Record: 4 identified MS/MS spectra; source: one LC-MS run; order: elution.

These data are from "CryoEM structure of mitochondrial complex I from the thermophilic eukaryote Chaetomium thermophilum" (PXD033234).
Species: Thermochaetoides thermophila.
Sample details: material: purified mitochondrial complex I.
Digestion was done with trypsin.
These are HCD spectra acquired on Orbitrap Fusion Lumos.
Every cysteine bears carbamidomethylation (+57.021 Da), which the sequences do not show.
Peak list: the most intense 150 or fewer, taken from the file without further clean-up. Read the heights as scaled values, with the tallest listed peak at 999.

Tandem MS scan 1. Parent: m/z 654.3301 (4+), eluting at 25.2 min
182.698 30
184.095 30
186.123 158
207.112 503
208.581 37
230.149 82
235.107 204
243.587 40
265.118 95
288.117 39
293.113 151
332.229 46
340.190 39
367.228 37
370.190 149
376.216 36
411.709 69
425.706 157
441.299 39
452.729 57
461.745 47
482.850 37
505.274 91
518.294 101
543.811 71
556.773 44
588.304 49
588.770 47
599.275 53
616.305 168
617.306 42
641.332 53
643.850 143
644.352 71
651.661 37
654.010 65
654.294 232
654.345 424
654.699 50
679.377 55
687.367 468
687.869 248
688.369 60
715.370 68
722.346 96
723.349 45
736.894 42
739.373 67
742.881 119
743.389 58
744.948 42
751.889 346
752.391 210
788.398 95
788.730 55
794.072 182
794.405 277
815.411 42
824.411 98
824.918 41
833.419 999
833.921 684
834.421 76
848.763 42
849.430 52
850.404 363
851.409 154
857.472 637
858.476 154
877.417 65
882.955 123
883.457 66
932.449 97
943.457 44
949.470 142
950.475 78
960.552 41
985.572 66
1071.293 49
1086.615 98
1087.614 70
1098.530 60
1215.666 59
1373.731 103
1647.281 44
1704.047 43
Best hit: AYGKTSNQVYESAETKPLEGEGKK (prob. 0.99)
Mass error: -0.4 ppm
Matched intensity: 74%
Cleavages seen: 13 of 23
Observed mass: 2613.291 Da
Order not fixed by the main ion series: A1-Y2, G3-N7, P17-E19, G20-E21, G22-K24
Peaks accounted for: y3+ = 332.229, y5+ = 518.294, y8+ = 857.472, y9+ = 985.572, y10+ = 1086.615, y10++ = 543.811, y11+ = 1215.666, y12++ = 643.850, y13+ = 1373.731, y13++ = 687.367, y14++ = 751.889, y15++ = 833.419, y16++ = 882.955, y22+++ = 794.072, b2+ = 235.107, b7+ = 722.346, b8+ = 850.404, b8++ = 425.706, b9+ = 949.470, b10++ = 556.773, y14-H2O++ = 742.881, y15-H2O++ = 824.411, b9-NH3+ = 932.449, a2+ = 207.112, int(GK) = 186.123, int(KT) = 230.149, int(YE-CO) = 265.118, int(ESA) = 288.117, int(YE) = 293.113, y12++ isotope = 644.352, y13++ isotope = 687.869, y13++ 2nd isotope = 688.369, b7+ isotope = 723.349, y14-H2O++ isotope = 743.389, y14++ isotope = 752.391, y22+++ isotope = 794.405, y15-H2O++ isotope = 824.918, y15++ isotope = 833.921, y15++ 2nd isotope = 834.421, b8+ isotope = 851.409, y8+ isotope = 858.476, y16++ isotope = 883.457, b9+ isotope = 950.475, y10+ isotope = 1087.614

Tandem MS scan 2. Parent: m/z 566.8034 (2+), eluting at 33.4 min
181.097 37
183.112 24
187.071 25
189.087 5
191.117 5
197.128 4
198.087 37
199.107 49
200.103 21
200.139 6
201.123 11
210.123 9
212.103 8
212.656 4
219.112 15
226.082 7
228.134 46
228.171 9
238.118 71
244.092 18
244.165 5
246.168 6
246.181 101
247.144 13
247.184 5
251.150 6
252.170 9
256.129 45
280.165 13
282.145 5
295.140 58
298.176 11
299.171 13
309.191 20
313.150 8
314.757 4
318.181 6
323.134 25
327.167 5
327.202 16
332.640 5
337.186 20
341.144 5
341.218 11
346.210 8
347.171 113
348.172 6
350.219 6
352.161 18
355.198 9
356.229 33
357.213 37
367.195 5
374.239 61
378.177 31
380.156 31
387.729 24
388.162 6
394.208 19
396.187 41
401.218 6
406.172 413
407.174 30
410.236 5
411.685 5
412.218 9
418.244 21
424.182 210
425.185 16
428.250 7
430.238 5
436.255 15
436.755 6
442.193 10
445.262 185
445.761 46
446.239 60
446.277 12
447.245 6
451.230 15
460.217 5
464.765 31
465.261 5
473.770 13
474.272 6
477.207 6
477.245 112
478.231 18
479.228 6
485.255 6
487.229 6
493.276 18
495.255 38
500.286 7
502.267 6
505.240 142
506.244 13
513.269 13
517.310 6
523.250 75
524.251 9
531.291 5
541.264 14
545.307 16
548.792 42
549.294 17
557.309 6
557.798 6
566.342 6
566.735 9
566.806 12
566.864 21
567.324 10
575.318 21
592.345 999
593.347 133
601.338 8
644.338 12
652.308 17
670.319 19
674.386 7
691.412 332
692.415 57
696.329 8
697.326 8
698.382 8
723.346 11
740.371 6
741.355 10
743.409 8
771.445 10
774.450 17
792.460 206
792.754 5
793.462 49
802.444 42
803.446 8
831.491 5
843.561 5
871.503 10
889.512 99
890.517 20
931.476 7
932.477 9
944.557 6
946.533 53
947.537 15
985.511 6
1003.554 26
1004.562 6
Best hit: EGGPTVFAQVK (prob. 0.99)
Mass error: -0.2 ppm
Matched intensity: 70%
Cleavages seen: 8 of 10
Observed mass: 1131.592 Da
Order not fixed by the main ion series: F7-A8, V10-K11
Peaks accounted for: y2+ = 246.181, y3+ = 374.239, y5+ = 592.345, y6+ = 691.412, y6++ = 346.210, y7+ = 792.460, y8+ = 889.512, y8++ = 445.262, y9+ = 946.533, y9++ = 473.770, y10+ = 1003.554, b2+ = 187.071, b3+ = 244.092, b4+ = 341.144, b5+ = 442.193, b6+ = 541.264, y2-H2O+ = 228.171, y3-H2O+ = 356.229, y3-NH3+ = 357.213, y4-NH3+ = 428.250, y5-NH3+ = 575.318, y6-NH3+ = 674.386, y7-H2O+ = 774.450, y7-H2O++ = 387.729, y8-H2O+ = 871.503, y8-H2O++ = 436.255, y9-H2O++ = 464.765, y10-H2O++ = 493.276, b3-H2O+ = 226.082, b4-H2O+ = 323.134, b5-H2O+ = 424.182, b6-H2O+ = 523.250, b7-H2O+ = 670.319, b8-H2O+ = 741.355, a4+ = 313.150, a6+ = 513.269, parent-H2O++ = 557.798, parent++ = 566.806, int(PT-H2O) = 181.097, int(TV-H2O) = 183.112, int(FA-CO) = 191.117, int(PT) = 199.107, int(AQ) = 200.103, int(QV-CO) = 200.139, int(TV) = 201.123, int(GGP) = 212.103, int(FA) = 219.112, int(QV) = 228.134, int(GPT-H2O) = 238.118, int(VF) = 247.144, int(GPT) = 256.129, int(PTV-H2O) = 280.165, int(PTV) = 298.176, int(AQV) = 299.171, int(VFA) = 318.181, int(FAQ) = 347.171, int(GPTV) = 355.198, int(VFAQ) = 446.239, int(PTVFAQ) = 644.338, y2+ isotope = 247.184, int(FAQ) isotope = 348.172, b5-H2O+ isotope = 425.185, y8-H2O++ isotope = 436.755, y8++ isotope = 445.761, int(VFAQ) isotope = 447.245, y9++ isotope = 474.272, b6-H2O+ isotope = 524.251, y5+ isotope = 593.347, y6+ isotope = 692.415, y7+ isotope = 793.462, y8+ isotope = 890.517, y9+ isotope = 947.537, y10+ isotope = 1004.562

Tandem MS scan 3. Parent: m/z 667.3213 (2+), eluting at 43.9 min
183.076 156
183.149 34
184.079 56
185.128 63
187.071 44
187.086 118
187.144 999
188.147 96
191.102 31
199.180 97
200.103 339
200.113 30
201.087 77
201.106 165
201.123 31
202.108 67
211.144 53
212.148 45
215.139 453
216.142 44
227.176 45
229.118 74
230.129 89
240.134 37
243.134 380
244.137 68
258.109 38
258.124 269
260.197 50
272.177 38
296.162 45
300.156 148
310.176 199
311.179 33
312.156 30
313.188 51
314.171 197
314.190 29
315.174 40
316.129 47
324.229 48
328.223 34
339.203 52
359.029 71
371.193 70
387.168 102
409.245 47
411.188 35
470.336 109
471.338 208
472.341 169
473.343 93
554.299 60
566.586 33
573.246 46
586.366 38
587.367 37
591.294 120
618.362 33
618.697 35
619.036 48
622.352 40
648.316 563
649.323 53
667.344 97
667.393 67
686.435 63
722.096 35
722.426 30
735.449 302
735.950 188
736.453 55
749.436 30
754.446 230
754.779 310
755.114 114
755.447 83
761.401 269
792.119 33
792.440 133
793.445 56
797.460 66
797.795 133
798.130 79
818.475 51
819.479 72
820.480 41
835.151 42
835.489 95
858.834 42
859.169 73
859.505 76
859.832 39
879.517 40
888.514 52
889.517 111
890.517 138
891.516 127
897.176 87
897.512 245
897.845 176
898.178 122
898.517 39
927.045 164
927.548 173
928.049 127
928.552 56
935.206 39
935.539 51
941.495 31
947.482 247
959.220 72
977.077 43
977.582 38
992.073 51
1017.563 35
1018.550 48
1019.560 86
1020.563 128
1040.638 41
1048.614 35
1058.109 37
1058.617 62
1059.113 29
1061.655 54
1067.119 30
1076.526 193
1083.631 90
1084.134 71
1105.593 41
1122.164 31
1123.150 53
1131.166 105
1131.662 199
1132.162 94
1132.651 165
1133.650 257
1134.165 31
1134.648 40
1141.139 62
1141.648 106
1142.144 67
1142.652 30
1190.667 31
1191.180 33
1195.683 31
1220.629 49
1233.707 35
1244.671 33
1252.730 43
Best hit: AWEWIGPTMSR (prob. 0.99)
Mass error: -0.3 ppm
Matched intensity: 13%
Cleavages seen: 5 of 10
Observed mass: 1332.628 Da
Order not fixed by the main ion series: A1-W2, P7-R11
Peaks accounted for: y5+ = 591.294, y6+ = 648.316, y7+ = 761.401, y8+ = 947.482, y9+ = 1076.526, b2+ = 258.124, b3+ = 387.168, b4+ = 573.246, a2+ = 230.129, y6+ isotope = 649.323

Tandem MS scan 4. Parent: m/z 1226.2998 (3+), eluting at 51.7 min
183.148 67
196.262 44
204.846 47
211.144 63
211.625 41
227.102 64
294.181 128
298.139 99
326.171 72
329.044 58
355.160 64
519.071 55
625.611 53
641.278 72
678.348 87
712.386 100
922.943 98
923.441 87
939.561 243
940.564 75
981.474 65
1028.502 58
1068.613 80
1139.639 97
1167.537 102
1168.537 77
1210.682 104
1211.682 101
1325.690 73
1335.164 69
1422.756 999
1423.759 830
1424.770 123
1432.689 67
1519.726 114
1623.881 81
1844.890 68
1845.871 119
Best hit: APEVDEPSRWPPASPIDPITVPDAAEPVVQELVR (prob. 0.90)
Mass error: -0.2 ppm
Matched intensity: 81%
Cleavages seen: 13 of 33
Observed mass: 3675.878 Da
Order not fixed by the main ion series: A1-E3, V4-E6, P7-R9, P11-A13, P15-D17, P18-V21, P27-R34
Peaks accounted for: y8+ = 939.561, y9+ = 1068.613, y10+ = 1139.639, y11+ = 1210.682, y12+ = 1325.690, y13+ = 1422.756, b3+ = 298.139, b6+ = 641.278, b9+ = 981.474, b10+ = 1167.537, b13+ = 1432.689, b14+ = 1519.726, b17+ = 1844.890, b17++ = 922.943, int(PI-CO) = 183.148, int(PI) = 211.144, int(PE) = 227.102, int(PEV) = 326.171, int(PDAA) = 355.160, b17++ isotope = 923.441, y8+ isotope = 940.564, b10+ isotope = 1168.537, y11+ isotope = 1211.682, y13+ isotope = 1423.759, y13+ 2nd isotope = 1424.770